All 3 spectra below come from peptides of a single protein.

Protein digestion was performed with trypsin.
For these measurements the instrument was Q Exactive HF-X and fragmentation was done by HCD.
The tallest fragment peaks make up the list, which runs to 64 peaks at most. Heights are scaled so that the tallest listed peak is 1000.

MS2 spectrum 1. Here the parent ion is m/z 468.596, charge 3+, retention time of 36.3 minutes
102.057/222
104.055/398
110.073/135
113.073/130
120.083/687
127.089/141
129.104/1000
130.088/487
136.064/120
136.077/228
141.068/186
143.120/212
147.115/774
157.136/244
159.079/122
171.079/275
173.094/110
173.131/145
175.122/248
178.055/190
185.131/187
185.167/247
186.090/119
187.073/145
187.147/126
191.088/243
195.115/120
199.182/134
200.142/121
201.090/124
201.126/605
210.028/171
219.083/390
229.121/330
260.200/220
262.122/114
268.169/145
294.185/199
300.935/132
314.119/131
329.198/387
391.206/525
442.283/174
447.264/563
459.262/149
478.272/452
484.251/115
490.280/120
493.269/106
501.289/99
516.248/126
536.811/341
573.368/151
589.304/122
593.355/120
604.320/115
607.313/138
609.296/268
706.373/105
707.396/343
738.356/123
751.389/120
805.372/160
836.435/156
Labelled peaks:
147.115: y(1)
260.200: y(2)
187.147: y(3)++
573.368: y(5)
501.289: y(9)++
536.811: y(10)++
593.355: y(11)++
219.083: b(2)
516.248: b(10)++
129.104: y(1)-H2O
130.088: y(1)-NH3
268.169: b(3)-CH4SO
191.088: a(2)
447.264: precursor-CH4SO+++
102.057: imm(E)
104.055: imm(M)
Shortlist: {"M(ox)ALANADKEAILK": "99%"}

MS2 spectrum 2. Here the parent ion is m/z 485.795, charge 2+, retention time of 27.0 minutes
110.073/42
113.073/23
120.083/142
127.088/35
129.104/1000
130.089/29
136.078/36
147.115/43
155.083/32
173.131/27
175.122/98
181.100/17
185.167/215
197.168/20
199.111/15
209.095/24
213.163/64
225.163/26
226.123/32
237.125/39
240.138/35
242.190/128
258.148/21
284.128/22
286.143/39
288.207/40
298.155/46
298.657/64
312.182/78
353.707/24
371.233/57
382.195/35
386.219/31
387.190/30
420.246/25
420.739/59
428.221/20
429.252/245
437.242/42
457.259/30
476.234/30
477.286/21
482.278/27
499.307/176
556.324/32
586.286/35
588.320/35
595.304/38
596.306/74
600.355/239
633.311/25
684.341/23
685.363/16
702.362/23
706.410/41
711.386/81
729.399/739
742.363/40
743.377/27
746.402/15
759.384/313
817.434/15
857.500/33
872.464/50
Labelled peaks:
175.122: y(1)
288.207: y(2)
499.307: y(4)
600.355: y(5)
729.399: y(6)
857.500: y(7)
429.252: y(7)++
242.190: b(2)
371.233: b(3)
482.278: y(4)-NH3
711.386: y(6)-H2O
420.246: y(7)-H2O++
420.739: y(7)-NH3++
225.163: b(2)-NH3
477.286: precursor-NH3++
Shortlist: {"LKETPNIR": "99%"}
Further peaks fit a co-eluting peptide: VLGNGQVER (2+, m/z 486.27): b(2) 213.163, y(5) 588.320, y(6) 702.362, y(7) 759.384, y(8) 872.464

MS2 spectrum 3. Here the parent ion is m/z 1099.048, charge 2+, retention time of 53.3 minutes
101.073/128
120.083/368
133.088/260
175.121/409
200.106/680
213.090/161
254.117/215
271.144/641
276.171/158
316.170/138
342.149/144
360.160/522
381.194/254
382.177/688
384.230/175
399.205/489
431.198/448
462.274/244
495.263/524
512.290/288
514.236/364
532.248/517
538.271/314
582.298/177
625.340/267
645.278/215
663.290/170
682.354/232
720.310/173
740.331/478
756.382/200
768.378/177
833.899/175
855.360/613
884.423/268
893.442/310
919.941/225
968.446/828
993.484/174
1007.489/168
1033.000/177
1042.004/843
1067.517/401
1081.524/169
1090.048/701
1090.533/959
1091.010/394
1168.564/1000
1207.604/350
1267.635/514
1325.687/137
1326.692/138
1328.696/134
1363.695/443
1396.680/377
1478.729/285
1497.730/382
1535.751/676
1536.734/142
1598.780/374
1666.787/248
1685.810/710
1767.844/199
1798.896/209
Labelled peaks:
175.121: y(1)
538.271: y(4)
740.331: y(6)
855.360: y(7)
968.446: y(8)
1067.517: y(9)
1168.564: y(10)
1267.635: y(11)
1396.680: y(12)
1497.730: y(13)
1598.780: y(14)
1685.810: y(15)
1798.896: y(16)
200.106: b(2)
271.144: b(3)
399.205: b(4)
512.290: b(5)
254.117: b(3)-NH3
381.194: b(4)-H2O
382.177: b(4)-NH3
495.263: b(5)-NH3
582.298: b(6)-NH3
101.073: a(1)
1090.048: precursor-H2O++
1090.533: precursor-NH3++
384.230: internal AAQL
120.083: imm(F)
Shortlist: {"QAAQLSTTEVTVIDSDFTDR": "99%"}

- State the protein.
  DegV family protein (CKN69_10285, A0A5F0MLK1, Carnobacterium divergens).

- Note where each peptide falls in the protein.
  QAAQLSTTEVTVIDSDFTDR (102-121), MALANADKEAILK (133-145), LKETPNIR (219-226).

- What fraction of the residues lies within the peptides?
  The covered part amounts to 41 of 280 residues (15%).